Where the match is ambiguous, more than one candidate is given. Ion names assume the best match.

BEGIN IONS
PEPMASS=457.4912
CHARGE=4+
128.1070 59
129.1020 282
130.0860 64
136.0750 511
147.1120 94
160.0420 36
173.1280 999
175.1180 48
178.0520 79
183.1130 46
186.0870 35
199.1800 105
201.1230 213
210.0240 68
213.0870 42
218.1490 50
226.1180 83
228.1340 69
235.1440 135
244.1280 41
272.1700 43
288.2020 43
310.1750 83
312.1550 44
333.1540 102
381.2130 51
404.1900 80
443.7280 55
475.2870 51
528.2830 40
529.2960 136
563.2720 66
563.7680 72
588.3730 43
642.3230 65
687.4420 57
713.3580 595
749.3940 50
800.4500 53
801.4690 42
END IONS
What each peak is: 136.0750: imm Y; 129.1020: y1-H2O; 201.1230: y2-NH3; 529.2960: y5; 235.1440: a2; 333.1540: int FNA; 147.1120: y1; 404.1900: int NAFA; 130.0860: y1-NH3; 218.1490: y2; 312.1550: int PDV
Putative peptide: YVDKFNAFANKPDVAK
Confidence in the match: 0.60
Neutral mass: 1825.936 Da

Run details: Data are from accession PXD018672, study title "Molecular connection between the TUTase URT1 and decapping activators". In terms of species, the sample is from Arabidopsis thaliana. The protease used was trypsin.